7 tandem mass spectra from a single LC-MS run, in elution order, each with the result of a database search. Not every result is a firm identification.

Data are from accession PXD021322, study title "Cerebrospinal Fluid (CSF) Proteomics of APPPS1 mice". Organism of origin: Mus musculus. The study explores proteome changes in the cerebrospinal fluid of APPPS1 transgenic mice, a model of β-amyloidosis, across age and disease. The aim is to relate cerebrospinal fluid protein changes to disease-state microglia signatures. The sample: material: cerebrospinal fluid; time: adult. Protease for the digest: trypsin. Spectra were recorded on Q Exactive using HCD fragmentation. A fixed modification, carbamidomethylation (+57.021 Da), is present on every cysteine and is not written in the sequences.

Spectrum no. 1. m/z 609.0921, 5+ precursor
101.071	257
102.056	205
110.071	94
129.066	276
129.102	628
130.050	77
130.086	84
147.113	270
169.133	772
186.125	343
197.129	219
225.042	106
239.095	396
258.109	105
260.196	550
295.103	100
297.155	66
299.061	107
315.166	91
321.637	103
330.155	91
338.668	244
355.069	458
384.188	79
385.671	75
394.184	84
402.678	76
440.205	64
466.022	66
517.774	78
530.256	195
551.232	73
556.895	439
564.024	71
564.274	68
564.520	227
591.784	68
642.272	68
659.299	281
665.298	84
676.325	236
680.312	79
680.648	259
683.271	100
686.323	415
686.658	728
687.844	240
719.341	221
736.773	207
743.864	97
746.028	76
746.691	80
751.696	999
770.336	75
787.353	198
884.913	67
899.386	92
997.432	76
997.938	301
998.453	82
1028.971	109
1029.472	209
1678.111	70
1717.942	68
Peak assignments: {"Imm-Q": 101.071, "Imm-E": 102.056, "Imm-H": 110.071, "y1-H2O": 129.102, "y1-NH3": 130.086, "y1": 147.113, "b2": 186.125, "y2": 260.196, "b3-H2O": 297.155, "b3": 315.166, "b6-NH3++": 321.637, "b6++": 330.155, "b4-H2O": 384.188, "b7-NH3++": 385.671, "b7++": 394.184, "y9++": 517.774, "b5": 530.256, "b6-NH3": 642.272, "b6": 659.299, "y18+++": 686.323, "y18+++ iso1": 686.658, "y12++": 687.844, "y19+++": 719.341, "y20+++": 751.696, "b7-NH3": 770.336, "b7": 787.353, "y18++": 1028.971, "y18++ iso1": 1029.472}
Match: GKESQEQPVSDSHQQPNESSKQTQDLK via the M+2 peak, 75%; or GKESQEQPVSDSHQ[+0.9840]QPNESSKQTQDLK via the M+1 peak, 5%; or GKESQEQPVSDSHQQ[+0.9840]PNESSKQTQDLK via the M+1 peak, 5%
Either deamidation, or the instrument picked a heavier isotope.
Taxon: Mus musculus

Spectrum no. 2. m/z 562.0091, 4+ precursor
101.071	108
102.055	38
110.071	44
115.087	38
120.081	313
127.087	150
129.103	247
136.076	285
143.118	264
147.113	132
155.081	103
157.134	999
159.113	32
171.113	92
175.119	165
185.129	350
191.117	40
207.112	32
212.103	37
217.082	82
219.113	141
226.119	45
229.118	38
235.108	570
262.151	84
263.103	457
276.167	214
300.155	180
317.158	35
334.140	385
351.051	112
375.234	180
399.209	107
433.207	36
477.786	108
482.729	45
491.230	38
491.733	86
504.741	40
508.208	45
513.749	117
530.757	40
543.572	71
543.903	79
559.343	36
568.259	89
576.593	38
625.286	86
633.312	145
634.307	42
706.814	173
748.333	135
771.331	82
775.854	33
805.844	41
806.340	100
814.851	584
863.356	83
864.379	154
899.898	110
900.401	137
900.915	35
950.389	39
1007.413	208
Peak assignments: {"Imm-E": 102.055, "Imm-H": 110.071, "Imm-F": 120.081, "Imm-Y": 136.076, "int(AV-CO)": 143.118, "a2": 157.134, "int(AV)": 171.113, "y1": 175.119, "b2": 185.129, "int(FA-CO)": 191.117, "int(AY-CO)": 207.112, "int(SE)": 217.082, "int(FA)": 219.113, "int(LD)": 229.118, "int(AY)": 235.108, "y2": 262.151, "int(DF)": 263.103, "b3": 300.155, "y5++": 317.158, "int(DFA)": 334.140, "y3": 399.209, "int(DFAV)": 433.207, "y14+++": 543.572, "y14+++ iso1": 543.903, "y10++": 568.259, "y15+++": 576.593, "y11++": 625.286, "y5": 633.312, "y12++": 706.814, "y6": 748.333, "y13++": 771.331, "y14-H2O++": 805.844, "y14-NH3++": 806.340, "y14++": 814.851, "y7": 863.356, "y15++": 864.379, "y16++": 899.898, "y16++ iso1": 900.401, "y8": 950.389, "y9": 1007.413}
Match: ALDFAVSEYNKGSN[+0.9840]DAYHSR, 99%
Intensity explained: 77%; Taxon: Mus musculus

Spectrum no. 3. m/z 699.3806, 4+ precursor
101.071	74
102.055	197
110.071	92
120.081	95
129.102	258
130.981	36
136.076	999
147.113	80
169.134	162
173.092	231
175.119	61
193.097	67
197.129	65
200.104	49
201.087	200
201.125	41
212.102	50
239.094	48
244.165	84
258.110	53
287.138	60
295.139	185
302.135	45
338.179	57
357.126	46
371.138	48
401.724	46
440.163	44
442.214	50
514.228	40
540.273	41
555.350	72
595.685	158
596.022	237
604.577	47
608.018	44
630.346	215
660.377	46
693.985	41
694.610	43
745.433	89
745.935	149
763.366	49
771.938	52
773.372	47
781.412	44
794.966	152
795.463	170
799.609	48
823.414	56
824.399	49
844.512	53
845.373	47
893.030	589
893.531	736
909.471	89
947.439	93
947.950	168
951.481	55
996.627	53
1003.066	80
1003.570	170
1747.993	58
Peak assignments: {"Imm-Q": 101.071, "a1": 102.055, "Imm-H": 110.071, "y1-H2O": 129.102, "Imm-Y": 136.076, "y1": 147.113, "y2": 244.165, "b3": 258.110, "int(SAQ)": 287.138, "b4-H2O": 371.138, "y5": 555.350, "y16+++": 595.685, "y16+++ iso1": 596.022, "precursor-NH3++++": 694.610, "y13++": 745.433, "y13++ iso1": 745.935, "y14++": 794.966, "y14++ iso1": 795.463, "y15++": 844.512, "b9": 845.373, "y16++": 893.030, "y16++ iso1": 893.531, "y9": 996.627, "y18++": 1003.066, "y18++ iso1": 1003.570}
Match: EGAMSAQLGYPVVGWHIANKKPTLPK via the M+2 peak, 90%
Intensity explained: 62%

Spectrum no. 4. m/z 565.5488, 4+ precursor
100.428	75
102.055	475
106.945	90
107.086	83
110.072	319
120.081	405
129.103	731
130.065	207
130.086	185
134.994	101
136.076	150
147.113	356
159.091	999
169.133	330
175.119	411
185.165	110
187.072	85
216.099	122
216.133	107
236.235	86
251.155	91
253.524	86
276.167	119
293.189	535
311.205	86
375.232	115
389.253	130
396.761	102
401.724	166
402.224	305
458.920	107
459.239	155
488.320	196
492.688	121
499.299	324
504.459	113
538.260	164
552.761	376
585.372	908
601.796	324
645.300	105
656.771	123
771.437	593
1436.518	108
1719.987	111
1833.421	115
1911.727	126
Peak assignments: {"Imm-E": 102.055, "Imm-W": 159.091, "y1": 175.119, "b2": 216.133, "y5++": 293.189, "y3": 389.253, "y4": 488.320, "y5": 585.372, "b12++": 601.796, "y7": 771.437}
Match: SKEGDKGCGALVWVGEPVTLR via the M+1 peak, 90%
Intensity explained: 42%

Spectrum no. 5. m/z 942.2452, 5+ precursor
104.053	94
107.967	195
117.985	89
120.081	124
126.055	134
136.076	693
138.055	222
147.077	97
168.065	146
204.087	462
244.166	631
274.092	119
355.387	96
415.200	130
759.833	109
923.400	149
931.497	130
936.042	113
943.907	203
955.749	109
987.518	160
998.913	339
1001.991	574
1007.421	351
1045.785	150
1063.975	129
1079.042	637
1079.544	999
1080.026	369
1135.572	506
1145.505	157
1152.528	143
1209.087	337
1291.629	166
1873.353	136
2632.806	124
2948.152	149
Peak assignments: {"Imm-M": 104.053, "Imm-F": 120.081, "Imm-Y": 136.076, "y2": 244.166, "int(PGIM[+15.9949])": 415.200, "y13-H2O++": 759.833, "b8": 931.497, "y17-NH3++": 998.913, "b17++": 1001.991, "y17++": 1007.421, "y18++": 1063.975, "b19++": 1079.042, "b19++ iso1": 1079.544, "b20++": 1135.572, "y19++": 1145.505, "b21++": 1209.087}
Match: TNTFRPTLPEEVSRPNYPGIM[+15.9949]YLQSDFDLGCTCDDKVEPK via the M+1 peak, 50%; or TNTFRPTLPEEVSRPNYP[+15.9949]GIMYLQSDFDLGCTCDDKVEPK via the M+1 peak, 10%
The doubt is over which residue is modified.

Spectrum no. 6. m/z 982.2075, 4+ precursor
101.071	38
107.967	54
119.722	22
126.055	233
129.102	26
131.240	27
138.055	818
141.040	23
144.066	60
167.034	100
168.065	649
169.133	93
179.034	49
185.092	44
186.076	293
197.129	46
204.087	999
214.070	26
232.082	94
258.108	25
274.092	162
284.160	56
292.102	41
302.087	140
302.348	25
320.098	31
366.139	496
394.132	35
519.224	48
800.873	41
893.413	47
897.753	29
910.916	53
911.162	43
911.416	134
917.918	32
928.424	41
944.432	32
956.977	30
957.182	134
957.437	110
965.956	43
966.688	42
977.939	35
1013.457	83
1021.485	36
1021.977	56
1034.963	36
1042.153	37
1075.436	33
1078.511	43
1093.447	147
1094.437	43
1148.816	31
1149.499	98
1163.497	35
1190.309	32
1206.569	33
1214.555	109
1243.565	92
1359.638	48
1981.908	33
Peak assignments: {"Imm-Q": 101.071, "a2": 169.133, "b2": 197.129, "b3": 284.160, "y14++": 800.873, "y32++++": 910.916, "y32++++ iso1": 911.162, "y32++++ iso2": 911.416, "y17++": 956.977, "b10": 1013.457, "y18++": 1021.485, "y10-H2O": 1075.436, "y10": 1093.447, "y21++": 1206.569, "b24++": 1359.638}
Match: VPSPVSSEDDLQEEEQLEQAIKEHLGP[+15.9949]GSSQEMER via the M+2 peak, 65%; or VPSPVSSEDDLQEEEQLEQAIKEHLGPGSSQEM[+15.9949]ER via the M+2 peak, 20%
The doubt is over which residue is modified.
Taxon: Mus musculus

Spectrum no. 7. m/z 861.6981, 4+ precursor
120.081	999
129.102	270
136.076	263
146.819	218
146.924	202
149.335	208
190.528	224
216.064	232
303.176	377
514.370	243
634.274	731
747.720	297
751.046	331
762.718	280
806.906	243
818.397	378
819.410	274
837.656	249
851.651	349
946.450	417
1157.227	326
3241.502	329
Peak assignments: {"Imm-F": 120.081, "y2": 303.176, "y5": 634.274, "y7": 818.397, "y8": 946.450}
Match: QLKDAIDETKIALMGHSFGGATVLQALSEDQR via the M+1 peak, 60%